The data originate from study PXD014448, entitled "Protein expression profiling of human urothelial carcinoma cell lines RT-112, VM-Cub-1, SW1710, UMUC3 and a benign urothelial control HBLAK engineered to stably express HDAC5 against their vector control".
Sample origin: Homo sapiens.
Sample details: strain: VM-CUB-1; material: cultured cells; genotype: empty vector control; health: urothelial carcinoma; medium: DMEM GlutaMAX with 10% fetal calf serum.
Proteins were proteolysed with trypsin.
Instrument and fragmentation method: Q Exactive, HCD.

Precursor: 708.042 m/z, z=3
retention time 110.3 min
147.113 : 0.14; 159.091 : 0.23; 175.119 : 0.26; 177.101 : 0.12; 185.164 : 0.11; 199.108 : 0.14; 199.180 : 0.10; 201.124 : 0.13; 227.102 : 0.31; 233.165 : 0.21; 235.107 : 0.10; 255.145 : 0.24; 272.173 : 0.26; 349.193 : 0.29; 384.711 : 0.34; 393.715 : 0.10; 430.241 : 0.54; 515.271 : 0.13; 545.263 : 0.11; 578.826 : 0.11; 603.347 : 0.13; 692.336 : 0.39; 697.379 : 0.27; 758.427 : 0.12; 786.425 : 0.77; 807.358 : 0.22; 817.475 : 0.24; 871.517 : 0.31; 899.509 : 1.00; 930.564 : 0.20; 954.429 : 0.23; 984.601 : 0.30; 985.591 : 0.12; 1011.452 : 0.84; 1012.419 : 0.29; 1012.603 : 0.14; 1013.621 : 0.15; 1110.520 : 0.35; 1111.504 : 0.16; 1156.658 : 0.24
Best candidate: [+57.0215]-RPFGISALIVGFDFDGTPR
P(correct): 70%
Alternatives: other, probability 30%
Interpreted peaks: {"y1+": 175.12, "internal TP": 199.11, "internal IS": 201.12, "y2-NH3+": 255.15, "y2+": 272.17, "b6-H2O++": 349.19, "b7-H2O++": 384.71, "b7++": 393.72, "y4+": 430.24, "b4+": 515.27, "y5+": 545.26, "y6+": 692.34, "b6-H2O+": 697.38, "a7+": 758.43, "b7+": 786.43, "y7+": 807.36, "a8+": 871.52, "b8+": 899.51, "y8+": 954.43, "a9+": 984.60, "y9+": 1011.45, "b9+": 1012.60, "y10+": 1110.52}